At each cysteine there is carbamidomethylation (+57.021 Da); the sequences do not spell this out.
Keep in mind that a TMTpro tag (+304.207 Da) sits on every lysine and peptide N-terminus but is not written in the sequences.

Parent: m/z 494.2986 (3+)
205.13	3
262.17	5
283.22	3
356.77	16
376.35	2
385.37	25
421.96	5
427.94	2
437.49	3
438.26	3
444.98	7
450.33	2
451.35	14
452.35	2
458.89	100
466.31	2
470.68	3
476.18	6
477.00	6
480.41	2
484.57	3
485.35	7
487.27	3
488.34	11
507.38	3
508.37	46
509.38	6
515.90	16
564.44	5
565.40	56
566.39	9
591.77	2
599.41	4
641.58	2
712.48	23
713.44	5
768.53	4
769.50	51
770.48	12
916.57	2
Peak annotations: {"y(2) 2+": 283.22, "y(3) 2+": 356.77, "b(4)-H2O 2+": 376.35, "b(4) 2+": 385.37, "y(1)": 451.35, "b(5) 2+": 458.89, "precursor-H2O 3+": 488.34, "y(2)": 565.40, "y(2) iso1": 566.39, "y(3)": 712.48, "y(3) iso1": 713.44, "b(4)": 769.50, "b(4) iso1": 770.48, "b(5)": 916.57}
Putative IDs: {"FGFIFNK": "75%", "FFIGFGGK": "5%", "something else": "20%"}
More than one peptide fits the precursor and some of the fragments.

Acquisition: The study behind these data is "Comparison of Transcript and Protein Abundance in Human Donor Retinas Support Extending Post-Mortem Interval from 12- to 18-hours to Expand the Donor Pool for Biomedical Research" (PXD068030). Sampled organism(s): Homo sapiens. Peptides were generated by digestion with trypsin. Note that the data were acquired on Orbitrap Eclipse with CID fragmentation. Low-resolution MS/MS; allow 0.5 m/z on fragment masses.